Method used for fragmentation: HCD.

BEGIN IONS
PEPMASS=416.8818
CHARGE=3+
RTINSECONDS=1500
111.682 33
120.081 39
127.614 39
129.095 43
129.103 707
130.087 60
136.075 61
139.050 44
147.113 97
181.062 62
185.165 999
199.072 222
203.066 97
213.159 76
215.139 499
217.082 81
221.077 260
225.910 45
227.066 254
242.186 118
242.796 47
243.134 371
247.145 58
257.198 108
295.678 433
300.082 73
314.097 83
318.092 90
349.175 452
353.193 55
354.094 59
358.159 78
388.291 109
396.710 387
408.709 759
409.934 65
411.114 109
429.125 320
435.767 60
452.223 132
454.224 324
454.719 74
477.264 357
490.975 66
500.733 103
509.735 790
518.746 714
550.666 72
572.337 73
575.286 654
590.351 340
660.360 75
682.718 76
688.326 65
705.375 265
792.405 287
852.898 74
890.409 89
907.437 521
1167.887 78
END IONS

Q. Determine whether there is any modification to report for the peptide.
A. None.

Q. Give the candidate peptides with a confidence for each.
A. VLEDSDLKKSD
P(correct): 99%

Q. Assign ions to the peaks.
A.
m/z 185.17: a2+
m/z 203.07: y2-H2O+
m/z 213.16: b2+
m/z 215.14: int. LE-CO
m/z 221.08: y2+
m/z 242.19: int. LK
m/z 243.13: int. LE
m/z 257.20: int. KK
m/z 295.68: y5++
m/z 300.08: int. DSD-H2O
m/z 318.09: int. DSD
m/z 349.18: y3+
m/z 353.19: y6++
m/z 358.16: int. LED
m/z 396.71: y7++
m/z 454.22: y8++
m/z 477.26: y4+
m/z 509.74: y9-H2O++
m/z 518.75: y9++
m/z 572.34: y5-H2O+
m/z 575.29: y10++
m/z 590.35: y5+
m/z 705.38: y6+
m/z 792.41: y7+
m/z 890.41: y8-NH3+
m/z 907.44: y8+

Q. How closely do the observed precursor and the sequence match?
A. Against the calculated m/z of 416.8821, the error is -0.8 ppm.

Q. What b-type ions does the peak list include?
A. b2.